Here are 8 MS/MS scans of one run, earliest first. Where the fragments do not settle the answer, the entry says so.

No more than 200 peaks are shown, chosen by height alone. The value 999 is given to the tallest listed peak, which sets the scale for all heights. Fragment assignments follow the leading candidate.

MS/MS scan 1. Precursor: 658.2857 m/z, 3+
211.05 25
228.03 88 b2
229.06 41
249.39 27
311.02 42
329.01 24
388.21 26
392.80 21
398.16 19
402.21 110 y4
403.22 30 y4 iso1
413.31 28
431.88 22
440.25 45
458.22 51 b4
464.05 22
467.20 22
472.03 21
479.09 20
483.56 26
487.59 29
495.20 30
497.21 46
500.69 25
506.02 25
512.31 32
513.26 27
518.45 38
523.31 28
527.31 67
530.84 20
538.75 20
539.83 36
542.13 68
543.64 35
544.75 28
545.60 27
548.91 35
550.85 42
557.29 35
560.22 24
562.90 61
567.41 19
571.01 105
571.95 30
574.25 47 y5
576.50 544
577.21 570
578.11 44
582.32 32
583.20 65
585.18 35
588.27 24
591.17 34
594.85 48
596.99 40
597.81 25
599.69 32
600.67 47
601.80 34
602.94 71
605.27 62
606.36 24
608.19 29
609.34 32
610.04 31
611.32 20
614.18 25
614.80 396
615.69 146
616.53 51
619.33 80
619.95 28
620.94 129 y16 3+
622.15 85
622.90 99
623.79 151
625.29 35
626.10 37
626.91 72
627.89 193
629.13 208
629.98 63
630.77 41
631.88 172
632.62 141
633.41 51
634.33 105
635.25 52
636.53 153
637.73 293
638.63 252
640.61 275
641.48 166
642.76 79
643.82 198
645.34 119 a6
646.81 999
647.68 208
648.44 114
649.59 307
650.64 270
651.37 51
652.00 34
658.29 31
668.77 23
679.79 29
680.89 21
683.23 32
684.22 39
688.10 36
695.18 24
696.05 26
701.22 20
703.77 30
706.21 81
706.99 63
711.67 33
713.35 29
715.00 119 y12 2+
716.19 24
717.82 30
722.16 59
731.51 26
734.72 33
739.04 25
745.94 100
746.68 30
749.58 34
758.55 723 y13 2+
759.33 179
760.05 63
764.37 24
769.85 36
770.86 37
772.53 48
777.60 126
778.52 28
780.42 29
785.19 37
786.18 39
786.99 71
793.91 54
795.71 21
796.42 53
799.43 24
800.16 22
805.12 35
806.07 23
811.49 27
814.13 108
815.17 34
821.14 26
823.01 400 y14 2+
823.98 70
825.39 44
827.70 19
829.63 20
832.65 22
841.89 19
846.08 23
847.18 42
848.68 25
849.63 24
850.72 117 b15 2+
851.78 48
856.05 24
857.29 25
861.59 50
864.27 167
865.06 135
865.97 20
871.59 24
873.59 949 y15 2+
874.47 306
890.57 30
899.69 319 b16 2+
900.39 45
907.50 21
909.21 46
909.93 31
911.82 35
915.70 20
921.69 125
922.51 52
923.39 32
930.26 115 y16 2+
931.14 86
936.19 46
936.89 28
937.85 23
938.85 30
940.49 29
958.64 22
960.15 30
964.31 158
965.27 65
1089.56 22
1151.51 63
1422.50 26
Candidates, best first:
1. LNTESQGC[Carbamidomethyl]NHEED[Carbamidomethyl]AGVR: about even
2. LNTESQGC[Carbamidomethyl]NHE[Carbamidomethyl]EDAGVR: less likely
3. LNTESQGC[Carbamidomethyl]NH[Carbamidomethyl]EEDAGVR: less likely

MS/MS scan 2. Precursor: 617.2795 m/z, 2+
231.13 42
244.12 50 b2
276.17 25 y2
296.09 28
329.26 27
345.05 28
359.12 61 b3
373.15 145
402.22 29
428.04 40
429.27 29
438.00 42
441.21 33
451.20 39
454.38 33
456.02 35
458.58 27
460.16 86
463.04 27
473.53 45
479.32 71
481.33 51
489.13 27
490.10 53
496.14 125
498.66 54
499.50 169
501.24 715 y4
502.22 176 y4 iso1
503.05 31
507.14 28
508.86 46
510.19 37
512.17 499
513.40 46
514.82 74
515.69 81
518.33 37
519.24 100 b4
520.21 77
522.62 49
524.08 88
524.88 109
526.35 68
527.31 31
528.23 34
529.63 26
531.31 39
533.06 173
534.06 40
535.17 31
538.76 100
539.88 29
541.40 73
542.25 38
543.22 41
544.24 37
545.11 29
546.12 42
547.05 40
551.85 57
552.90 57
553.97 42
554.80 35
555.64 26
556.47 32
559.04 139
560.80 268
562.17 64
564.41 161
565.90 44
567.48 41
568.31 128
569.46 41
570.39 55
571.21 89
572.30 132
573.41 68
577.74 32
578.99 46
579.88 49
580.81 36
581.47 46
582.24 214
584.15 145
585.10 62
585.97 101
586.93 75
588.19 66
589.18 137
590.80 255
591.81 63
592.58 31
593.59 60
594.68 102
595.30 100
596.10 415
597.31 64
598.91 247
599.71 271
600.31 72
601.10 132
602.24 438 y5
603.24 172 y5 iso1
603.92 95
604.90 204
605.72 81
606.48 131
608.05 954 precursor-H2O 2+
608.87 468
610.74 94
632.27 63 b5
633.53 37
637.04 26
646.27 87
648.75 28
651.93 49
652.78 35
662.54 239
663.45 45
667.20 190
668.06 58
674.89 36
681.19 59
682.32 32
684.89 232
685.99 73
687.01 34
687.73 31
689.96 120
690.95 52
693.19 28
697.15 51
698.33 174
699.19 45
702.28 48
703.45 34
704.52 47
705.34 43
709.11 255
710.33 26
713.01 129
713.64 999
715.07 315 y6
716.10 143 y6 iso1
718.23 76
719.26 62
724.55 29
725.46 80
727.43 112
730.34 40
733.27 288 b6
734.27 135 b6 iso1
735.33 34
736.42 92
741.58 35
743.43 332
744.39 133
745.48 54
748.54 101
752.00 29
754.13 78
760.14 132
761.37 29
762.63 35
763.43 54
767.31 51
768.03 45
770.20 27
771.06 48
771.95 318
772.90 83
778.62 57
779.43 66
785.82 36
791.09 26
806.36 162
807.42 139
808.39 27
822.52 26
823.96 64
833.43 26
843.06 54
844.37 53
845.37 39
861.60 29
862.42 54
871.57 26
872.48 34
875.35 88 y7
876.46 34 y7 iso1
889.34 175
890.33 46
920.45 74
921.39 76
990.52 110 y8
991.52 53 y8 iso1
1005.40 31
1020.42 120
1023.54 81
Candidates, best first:
1. [Carbamidomethyl]-GEDC[Carbamidomethyl]LTPQTR: about even
2. GE[Carbamidomethyl]DC[Carbamidomethyl]LTPQTR: less likely

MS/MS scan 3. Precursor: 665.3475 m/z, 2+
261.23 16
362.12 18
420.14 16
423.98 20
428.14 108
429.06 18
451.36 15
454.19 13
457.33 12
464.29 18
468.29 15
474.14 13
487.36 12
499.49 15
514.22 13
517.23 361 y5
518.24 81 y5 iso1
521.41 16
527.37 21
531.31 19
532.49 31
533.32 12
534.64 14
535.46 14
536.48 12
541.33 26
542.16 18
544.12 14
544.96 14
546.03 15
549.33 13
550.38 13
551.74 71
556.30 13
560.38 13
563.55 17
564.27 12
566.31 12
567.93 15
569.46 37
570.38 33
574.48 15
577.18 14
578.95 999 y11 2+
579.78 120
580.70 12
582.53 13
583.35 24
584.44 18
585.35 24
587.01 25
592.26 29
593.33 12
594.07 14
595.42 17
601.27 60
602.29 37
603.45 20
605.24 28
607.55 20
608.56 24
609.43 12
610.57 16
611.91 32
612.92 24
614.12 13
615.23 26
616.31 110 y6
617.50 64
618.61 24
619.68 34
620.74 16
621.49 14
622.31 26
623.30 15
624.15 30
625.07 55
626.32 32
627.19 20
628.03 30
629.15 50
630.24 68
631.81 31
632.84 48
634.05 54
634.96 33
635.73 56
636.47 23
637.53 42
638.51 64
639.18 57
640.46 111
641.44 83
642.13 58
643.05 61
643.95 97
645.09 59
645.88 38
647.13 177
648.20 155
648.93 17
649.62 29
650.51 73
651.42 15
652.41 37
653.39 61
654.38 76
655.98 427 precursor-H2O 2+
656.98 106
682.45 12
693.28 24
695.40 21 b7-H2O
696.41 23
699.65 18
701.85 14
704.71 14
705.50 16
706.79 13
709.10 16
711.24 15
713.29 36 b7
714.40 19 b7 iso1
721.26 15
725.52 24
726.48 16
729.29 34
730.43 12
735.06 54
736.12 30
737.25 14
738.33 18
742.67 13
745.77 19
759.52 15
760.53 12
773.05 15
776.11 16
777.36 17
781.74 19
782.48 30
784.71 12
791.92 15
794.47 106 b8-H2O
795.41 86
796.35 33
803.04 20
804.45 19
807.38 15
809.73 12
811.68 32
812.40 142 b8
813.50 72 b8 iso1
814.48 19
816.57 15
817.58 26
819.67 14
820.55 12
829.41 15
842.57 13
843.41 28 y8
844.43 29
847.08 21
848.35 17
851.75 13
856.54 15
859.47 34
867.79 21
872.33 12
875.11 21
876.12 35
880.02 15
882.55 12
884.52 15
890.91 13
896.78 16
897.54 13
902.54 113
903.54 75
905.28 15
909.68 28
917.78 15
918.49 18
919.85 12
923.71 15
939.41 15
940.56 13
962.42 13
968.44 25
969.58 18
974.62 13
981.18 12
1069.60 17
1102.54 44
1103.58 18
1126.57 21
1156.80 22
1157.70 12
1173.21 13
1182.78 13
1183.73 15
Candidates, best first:
1. ATPSENLVPSSAR at M+1: about even
2. [Carbamidomethyl]-RVDPTVGWTGGK: less likely
3. RVD[Carbamidomethyl]PTVGWTGGK: less likely

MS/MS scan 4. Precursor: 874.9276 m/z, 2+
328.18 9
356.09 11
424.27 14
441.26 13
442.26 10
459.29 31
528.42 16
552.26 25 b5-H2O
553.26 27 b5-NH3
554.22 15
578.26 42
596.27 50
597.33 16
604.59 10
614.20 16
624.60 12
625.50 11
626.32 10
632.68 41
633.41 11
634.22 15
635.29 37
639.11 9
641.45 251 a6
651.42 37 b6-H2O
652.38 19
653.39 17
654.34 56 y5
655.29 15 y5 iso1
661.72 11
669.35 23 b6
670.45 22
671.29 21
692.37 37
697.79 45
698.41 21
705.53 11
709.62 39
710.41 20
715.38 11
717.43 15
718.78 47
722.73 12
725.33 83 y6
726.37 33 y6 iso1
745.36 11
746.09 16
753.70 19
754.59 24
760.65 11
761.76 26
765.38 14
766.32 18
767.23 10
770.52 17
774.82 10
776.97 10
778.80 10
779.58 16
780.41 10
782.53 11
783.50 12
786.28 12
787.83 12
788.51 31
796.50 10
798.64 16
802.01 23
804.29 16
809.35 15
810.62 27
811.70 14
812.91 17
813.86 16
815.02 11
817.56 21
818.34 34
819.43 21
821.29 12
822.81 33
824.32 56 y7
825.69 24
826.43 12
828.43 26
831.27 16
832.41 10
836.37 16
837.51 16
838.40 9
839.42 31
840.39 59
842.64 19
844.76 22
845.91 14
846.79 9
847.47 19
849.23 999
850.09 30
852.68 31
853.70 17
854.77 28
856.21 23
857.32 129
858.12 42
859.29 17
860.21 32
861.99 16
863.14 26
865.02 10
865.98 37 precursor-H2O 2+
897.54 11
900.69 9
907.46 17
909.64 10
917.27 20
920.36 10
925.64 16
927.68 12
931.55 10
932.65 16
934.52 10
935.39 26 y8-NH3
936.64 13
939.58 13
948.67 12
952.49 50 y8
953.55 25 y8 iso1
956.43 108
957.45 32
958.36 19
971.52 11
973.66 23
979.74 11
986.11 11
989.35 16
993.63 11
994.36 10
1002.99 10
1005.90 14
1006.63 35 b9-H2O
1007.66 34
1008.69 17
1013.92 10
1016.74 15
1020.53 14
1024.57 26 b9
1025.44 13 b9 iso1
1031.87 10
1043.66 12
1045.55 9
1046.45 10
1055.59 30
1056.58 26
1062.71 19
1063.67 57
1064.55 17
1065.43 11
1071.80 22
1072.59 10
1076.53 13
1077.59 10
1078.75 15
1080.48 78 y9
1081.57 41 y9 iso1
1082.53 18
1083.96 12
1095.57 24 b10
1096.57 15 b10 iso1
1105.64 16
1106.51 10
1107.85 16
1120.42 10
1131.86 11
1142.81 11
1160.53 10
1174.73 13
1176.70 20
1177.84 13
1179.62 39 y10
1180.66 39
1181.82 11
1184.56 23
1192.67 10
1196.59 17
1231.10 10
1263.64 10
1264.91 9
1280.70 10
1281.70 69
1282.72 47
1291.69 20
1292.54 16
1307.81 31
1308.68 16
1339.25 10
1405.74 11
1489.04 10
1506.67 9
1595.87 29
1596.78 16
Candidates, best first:
1. ELAQQVQQVAD[Carbamidomethyl]DYGK: less likely
2. ELAQQVQQVADD[Carbamidomethyl]YGK: less likely

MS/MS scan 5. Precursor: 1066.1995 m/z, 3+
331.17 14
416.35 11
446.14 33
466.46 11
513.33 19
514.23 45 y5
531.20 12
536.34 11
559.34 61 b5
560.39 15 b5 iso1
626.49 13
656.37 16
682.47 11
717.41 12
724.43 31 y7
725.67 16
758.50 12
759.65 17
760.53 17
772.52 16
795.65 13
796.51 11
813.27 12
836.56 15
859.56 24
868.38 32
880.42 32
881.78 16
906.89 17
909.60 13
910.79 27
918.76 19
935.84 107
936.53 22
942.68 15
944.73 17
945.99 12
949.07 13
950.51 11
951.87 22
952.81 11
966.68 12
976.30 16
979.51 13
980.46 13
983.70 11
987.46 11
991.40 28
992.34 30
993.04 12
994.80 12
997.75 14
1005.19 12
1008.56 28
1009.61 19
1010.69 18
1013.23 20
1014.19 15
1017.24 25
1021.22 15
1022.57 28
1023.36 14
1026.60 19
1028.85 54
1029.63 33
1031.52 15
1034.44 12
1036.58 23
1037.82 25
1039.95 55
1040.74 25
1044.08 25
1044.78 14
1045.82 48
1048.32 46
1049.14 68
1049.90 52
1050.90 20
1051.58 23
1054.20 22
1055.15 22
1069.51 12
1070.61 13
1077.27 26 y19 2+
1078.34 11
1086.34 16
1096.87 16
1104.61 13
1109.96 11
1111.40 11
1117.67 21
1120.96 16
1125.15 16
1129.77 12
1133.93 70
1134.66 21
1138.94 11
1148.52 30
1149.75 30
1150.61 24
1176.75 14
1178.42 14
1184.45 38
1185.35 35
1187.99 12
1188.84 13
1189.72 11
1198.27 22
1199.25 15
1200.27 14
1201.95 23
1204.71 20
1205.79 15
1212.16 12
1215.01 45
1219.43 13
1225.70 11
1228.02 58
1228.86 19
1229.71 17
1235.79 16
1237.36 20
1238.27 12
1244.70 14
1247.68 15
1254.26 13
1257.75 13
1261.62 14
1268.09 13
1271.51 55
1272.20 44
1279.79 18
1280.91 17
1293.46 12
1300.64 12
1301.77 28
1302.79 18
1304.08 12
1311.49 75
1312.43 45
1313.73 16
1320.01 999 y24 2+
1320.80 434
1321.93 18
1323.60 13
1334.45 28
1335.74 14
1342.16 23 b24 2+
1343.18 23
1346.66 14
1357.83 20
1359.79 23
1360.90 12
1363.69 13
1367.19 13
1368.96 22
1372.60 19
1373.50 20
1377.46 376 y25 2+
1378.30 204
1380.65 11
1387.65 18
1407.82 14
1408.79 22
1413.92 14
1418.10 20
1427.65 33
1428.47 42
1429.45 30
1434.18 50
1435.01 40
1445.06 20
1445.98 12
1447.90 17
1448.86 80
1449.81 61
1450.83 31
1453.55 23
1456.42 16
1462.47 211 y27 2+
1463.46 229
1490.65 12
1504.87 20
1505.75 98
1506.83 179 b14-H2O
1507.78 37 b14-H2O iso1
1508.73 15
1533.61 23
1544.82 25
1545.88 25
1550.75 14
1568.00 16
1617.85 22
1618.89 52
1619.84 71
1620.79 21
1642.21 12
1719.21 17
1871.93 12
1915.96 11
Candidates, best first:
1. IC[Carbamidomethyl]GLDPSSTLGIYFEVVNQH[Carbamidomethyl]NAPIPQGGR: less likely
2. IC[Carbamidomethyl]GLDPSSTLGIYFE[Carbamidomethyl]VVNQHNAPIPQGGR: less likely

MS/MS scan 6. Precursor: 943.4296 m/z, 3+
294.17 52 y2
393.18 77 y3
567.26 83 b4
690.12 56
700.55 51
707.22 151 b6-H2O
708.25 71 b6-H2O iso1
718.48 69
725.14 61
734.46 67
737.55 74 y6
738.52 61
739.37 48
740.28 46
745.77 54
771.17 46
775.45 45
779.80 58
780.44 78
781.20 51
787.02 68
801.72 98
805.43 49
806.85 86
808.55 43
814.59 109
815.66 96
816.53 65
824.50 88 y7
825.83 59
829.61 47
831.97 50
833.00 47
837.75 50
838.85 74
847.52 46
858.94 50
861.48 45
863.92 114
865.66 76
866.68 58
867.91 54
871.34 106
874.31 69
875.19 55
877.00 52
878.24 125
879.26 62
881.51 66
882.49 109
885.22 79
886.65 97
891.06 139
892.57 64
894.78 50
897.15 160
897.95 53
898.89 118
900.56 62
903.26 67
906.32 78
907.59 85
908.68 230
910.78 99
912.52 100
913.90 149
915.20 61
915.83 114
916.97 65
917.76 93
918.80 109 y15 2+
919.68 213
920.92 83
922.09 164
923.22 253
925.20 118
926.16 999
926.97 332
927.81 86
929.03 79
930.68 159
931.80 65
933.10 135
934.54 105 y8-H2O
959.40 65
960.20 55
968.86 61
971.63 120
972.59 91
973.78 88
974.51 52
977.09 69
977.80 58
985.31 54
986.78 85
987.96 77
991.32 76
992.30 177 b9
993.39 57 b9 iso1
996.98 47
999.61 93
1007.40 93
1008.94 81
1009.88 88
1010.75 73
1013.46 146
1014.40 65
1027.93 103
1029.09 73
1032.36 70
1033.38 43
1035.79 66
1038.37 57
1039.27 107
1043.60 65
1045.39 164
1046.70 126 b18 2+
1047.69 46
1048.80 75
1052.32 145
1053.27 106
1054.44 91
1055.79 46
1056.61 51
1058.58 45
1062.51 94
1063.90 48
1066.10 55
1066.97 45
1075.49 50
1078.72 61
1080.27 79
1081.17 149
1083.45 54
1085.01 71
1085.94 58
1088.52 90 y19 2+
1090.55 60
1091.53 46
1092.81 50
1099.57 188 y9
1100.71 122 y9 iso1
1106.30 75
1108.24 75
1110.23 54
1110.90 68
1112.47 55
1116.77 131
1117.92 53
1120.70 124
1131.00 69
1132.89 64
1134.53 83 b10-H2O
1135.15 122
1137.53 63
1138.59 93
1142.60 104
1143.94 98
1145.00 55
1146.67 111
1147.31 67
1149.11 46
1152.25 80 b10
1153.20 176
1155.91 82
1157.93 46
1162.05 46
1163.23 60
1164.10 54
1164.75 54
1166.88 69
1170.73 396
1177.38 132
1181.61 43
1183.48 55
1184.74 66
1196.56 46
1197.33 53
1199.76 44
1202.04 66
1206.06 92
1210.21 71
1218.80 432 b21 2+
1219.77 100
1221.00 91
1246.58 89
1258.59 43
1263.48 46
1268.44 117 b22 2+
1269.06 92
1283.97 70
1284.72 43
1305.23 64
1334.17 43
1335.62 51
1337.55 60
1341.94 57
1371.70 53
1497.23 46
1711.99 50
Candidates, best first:
1. [Carbamidomethyl]-FDC[Carbamidomethyl]SSAPGIC[Carbamidomethyl]SDLYVFQSC[Carbamidomethyl]LAVFK: less likely

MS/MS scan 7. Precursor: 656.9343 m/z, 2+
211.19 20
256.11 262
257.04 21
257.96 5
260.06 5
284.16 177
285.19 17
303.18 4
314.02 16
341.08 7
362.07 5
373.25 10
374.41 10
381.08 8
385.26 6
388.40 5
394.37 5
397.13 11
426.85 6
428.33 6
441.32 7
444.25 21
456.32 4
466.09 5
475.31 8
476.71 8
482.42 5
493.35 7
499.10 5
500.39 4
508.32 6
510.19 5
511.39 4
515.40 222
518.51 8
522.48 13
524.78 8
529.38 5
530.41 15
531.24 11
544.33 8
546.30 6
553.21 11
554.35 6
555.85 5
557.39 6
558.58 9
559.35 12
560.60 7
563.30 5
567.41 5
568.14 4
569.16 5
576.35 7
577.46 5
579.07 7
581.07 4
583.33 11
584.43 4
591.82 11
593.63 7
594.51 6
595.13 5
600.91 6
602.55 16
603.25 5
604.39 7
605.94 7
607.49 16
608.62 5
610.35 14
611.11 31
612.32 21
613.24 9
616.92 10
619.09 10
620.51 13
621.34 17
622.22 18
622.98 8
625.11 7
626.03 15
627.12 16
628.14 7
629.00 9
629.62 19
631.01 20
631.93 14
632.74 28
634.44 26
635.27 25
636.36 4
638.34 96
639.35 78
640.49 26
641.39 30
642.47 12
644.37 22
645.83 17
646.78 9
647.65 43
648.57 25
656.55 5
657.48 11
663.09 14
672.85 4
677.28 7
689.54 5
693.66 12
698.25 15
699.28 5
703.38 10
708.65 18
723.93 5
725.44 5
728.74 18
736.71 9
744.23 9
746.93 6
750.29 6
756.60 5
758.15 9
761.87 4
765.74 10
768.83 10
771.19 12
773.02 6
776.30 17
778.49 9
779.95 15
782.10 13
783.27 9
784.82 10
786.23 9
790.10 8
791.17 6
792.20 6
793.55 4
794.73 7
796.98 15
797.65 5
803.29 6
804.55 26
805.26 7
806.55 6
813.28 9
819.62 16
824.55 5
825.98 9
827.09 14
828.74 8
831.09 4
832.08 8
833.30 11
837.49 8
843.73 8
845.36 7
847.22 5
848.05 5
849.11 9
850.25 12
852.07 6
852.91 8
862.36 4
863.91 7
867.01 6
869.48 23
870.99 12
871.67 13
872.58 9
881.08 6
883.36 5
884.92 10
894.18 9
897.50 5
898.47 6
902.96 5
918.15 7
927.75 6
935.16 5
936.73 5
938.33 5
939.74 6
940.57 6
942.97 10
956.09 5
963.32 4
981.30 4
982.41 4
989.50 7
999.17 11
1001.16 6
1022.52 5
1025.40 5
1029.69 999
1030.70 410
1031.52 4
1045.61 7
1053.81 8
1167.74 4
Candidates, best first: unknown

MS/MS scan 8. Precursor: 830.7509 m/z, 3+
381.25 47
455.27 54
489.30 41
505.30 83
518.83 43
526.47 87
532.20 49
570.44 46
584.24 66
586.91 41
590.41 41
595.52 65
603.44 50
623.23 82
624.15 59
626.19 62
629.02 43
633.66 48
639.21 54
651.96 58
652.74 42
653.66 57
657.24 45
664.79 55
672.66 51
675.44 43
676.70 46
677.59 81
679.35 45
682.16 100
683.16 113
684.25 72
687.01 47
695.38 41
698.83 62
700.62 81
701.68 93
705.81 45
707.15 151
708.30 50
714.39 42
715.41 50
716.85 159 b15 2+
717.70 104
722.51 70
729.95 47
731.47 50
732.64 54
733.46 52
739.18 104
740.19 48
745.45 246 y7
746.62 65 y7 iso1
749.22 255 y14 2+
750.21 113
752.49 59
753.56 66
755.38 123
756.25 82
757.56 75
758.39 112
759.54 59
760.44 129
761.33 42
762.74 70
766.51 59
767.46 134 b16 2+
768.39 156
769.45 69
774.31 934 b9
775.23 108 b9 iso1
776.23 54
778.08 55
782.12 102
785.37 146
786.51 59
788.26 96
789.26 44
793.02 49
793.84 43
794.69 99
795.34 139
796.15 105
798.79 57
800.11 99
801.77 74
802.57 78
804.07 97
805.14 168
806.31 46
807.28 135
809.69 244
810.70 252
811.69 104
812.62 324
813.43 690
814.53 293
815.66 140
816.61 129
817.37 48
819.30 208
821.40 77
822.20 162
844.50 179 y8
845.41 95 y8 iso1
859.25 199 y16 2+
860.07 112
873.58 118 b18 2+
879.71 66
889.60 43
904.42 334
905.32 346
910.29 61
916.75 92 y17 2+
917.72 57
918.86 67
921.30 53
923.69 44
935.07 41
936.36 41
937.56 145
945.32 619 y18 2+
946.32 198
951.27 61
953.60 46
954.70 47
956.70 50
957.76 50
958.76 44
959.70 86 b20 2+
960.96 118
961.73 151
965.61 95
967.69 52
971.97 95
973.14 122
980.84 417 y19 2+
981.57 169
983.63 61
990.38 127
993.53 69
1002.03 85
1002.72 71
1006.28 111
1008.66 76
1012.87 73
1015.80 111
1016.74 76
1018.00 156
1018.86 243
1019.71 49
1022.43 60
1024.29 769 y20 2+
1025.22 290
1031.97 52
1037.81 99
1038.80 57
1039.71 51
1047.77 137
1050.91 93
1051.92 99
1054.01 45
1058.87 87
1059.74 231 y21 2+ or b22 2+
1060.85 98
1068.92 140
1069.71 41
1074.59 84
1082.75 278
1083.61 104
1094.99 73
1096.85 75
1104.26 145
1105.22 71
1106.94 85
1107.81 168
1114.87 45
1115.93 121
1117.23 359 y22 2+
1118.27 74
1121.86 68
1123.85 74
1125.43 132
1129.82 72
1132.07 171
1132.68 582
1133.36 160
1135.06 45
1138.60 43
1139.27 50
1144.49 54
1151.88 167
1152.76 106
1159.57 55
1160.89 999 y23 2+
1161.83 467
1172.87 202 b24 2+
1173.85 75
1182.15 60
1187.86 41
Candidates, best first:
1. AVSDASAGDYGSAIETLVTAISLIK, carrying a potassium ion in place of a proton (+37.956 Da) at an undetermined site: highly likely

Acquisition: Origin (species): Rattus norvegicus. Sample details: strain: A10 (ATCC CRL-1476); material: aortic vascular smooth muscle cells; medium: high glucose DMEM with 10% fetal bovine serum; treatment: rabbit serum control pull-down; extract: immunoprecipitate eluate. Protein cleavage by trypsin. Mass spectrometer: LTQ Orbitrap Elite. Fragmentation method: CID. Expect fragment mass errors of up to 0.5 m/z.